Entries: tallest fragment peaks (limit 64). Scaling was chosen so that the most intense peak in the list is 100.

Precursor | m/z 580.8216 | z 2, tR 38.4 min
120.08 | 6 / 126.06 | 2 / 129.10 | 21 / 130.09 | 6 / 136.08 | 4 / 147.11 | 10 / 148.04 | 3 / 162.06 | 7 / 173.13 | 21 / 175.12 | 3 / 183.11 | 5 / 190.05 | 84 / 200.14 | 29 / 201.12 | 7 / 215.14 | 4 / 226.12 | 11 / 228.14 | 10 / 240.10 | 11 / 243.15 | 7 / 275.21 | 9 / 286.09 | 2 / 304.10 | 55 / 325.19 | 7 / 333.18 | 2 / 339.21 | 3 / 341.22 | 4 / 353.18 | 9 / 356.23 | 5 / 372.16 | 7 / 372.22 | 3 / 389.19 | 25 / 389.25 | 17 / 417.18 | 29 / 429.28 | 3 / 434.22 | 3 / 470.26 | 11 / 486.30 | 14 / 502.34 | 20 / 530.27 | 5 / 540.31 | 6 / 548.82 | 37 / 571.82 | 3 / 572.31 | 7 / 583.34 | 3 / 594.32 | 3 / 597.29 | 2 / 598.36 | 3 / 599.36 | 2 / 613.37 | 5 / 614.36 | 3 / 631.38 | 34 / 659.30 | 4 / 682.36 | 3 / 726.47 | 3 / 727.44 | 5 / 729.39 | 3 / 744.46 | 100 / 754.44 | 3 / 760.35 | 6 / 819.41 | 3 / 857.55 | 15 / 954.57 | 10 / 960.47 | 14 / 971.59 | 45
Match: [Acetyl]-M[Oxidation]NILEINKK - very high, 99%
Error: +1.3 ppm | Bonds covered: 8 of 8 | Species: Homo sapiens | Neutral mass: 1159.629 Da
Fragment ions:
* 744.46 = y6
* 190.05 = b1
* 304.10 = b2
* 971.59 = y8
* 548.82 = precursor-CH4SO^2
* 631.38 = y5
* 200.14 = internal NI-CO
* 417.18 = b3
* 389.19 = a3
* 129.10 = y1-H2O
* 502.34 = y4
* 389.25 = y3
* 857.55 = y7
* 486.30 = y8^2
* 240.10 = b2-CH4SO
* 470.26 = internal NILE
* 228.14 = internal NI
* 954.57 = y8-NH3
* 147.11 = y1
* 353.18 = b3-CH4SO
* 275.21 = y2
* 243.15 = internal NK
* 572.31 = precursor-NH3^2
* 162.06 = a1
* 130.09 = y1-NH3
* 727.44 = y6-NH3
* 530.27 = b4
* 613.37 = y5-H2O
* 341.22 = internal NIL
* 571.82 = precursor-H2O^2
* 429.28 = y7^2
* 286.09 = b2-H2O

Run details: The sample derives from Homo sapiens. The experiment used HCD for fragmentation.